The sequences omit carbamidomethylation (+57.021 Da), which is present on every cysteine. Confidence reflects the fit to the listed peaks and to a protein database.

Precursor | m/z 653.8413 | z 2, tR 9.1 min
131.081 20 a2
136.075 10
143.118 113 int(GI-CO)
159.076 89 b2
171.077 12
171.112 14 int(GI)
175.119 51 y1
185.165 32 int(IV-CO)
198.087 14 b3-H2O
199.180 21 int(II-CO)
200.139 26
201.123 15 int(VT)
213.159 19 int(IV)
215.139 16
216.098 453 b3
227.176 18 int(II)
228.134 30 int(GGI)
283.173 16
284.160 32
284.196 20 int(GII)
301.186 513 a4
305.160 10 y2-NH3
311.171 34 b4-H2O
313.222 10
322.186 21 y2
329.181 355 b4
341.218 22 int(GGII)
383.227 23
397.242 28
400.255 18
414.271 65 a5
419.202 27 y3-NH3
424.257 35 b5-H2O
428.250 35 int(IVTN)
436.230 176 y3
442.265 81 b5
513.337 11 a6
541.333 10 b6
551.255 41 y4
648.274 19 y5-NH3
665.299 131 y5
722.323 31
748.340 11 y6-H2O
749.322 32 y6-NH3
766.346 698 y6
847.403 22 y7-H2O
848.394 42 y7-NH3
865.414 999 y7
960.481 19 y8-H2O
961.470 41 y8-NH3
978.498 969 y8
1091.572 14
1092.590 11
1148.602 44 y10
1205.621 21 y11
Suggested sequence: TGGIIVTNDNFR - 0.99
Modified residues: none
Theoretical neutral mass: 1305.6677 Da
Error: +0.3 ppm
Matched intensity: 96%

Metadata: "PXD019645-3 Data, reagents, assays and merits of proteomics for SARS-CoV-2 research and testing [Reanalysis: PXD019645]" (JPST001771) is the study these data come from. Recorded for this sample: material: cells. Proteins were cut into peptides with trypsin. These spectra were measured on Orbitrap Fusion Lumos.